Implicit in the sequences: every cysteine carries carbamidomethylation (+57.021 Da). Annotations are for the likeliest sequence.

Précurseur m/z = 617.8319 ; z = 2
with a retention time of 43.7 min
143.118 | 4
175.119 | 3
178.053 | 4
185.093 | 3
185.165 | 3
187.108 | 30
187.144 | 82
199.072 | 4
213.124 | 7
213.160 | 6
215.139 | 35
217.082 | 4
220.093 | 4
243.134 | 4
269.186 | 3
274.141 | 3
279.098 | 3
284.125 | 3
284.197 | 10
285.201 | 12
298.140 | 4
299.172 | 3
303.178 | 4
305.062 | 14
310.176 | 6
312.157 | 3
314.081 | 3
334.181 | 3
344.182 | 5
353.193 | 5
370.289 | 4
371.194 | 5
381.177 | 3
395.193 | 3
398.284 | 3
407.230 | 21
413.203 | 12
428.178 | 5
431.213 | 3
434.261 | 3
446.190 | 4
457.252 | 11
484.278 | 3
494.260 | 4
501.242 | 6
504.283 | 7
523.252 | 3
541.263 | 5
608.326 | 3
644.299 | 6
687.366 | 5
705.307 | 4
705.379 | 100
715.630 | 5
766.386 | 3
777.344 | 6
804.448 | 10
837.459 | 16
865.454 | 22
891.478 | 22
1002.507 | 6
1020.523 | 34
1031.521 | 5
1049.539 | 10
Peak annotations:
- y(4), 434.261
- y(6), 608.326
- y(7), 705.379
- y(7)++, 353.193
- y(8), 804.448
- y(9), 891.478
- y(10), 1020.523
- b(2), 215.139
- b(3), 344.182
- b(4), 431.213
- y(7)-H2O, 687.366
- y(10)-H2O, 1002.507
- b(4)-H2O, 413.203
- a(2), 187.144
- internal PS, 185.093
- internal SV, 187.108
- internal ES-H2O, 199.072
- internal ES, 217.082
- internal LE, 243.134
- internal SVPS, 371.194
- internal PSSSS, 446.190
Suggested sequence: TLESVPSSSSIK - confident, 99%
Modifications: none | Molecular formula: C52H91N13O21 | Error: +3.2 ppm | Share of listed intensity explained: 60%

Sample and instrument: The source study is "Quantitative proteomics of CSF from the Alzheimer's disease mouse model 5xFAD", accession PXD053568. Taxonomy: Mus musculus. The study tests how amyloid pathology in the 5xFAD Alzheimer's disease mouse model changes the cerebrospinal fluid proteome, using an improved CSF collection method. CSF from 7-month-old 5xFAD mice and wild-type littermates (n = 5 each) was analysed by label-free LC-MS/MS with both data-dependent and data-independent acquisition. Recorded for this sample: material: cerebrospinal fluid. Digest: trypsin. MS instrument: Q Exactive HF | fragmentation: HCD.